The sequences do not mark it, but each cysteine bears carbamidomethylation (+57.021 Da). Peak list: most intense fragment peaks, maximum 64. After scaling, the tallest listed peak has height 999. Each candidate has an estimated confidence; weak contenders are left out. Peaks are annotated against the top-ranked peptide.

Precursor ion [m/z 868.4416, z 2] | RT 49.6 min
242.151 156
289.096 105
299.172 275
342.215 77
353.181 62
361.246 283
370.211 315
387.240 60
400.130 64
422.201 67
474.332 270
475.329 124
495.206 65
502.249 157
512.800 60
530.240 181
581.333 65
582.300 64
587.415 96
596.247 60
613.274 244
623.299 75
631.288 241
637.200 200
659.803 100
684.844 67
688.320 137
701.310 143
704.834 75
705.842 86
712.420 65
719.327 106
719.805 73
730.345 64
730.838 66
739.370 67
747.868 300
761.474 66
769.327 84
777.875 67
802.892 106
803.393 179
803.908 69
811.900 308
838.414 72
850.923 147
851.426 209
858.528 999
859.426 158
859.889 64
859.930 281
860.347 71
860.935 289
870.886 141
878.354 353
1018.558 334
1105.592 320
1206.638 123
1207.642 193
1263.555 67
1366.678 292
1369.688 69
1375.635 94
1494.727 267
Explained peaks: y3 at 361.246, y4 at 474.332, y5 at 587.415, y7 at 761.474, y8 at 858.528, y9 at 1018.558, y10 at 1105.592, y11 at 1206.638, y12 at 1366.678, y14 at 1494.727, y14++ at 747.868, y15++ at 811.900, b2 at 242.151, b3 at 299.172, b4 at 370.211, b5 at 530.240, b6 at 631.288, b8 at 878.354, b13 at 1375.635, y15-H2O++ at 802.892, y15-NH3++ at 803.393, b4-NH3 at 353.181, b6-H2O at 613.274, b8-H2O at 860.347, a4 at 342.215, a5 at 502.249, prec-H2O++ at 859.426, prec-NH3++ at 859.930, int. GAC at 289.096
Leading candidate: LQGACTSCPSSIITLK
Probability correct: 99%
Modifications: only the fixed ones
Elemental formula: C72H126N20O25S2
Mass error: +2.4 ppm
Neutral mass: 1734.869 Da

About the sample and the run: organism=Adineta vaga. The sample: material: whole animal soluble protein extract. Protein digestion was performed with trypsin. Mass spectrometer: timsTOF Pro.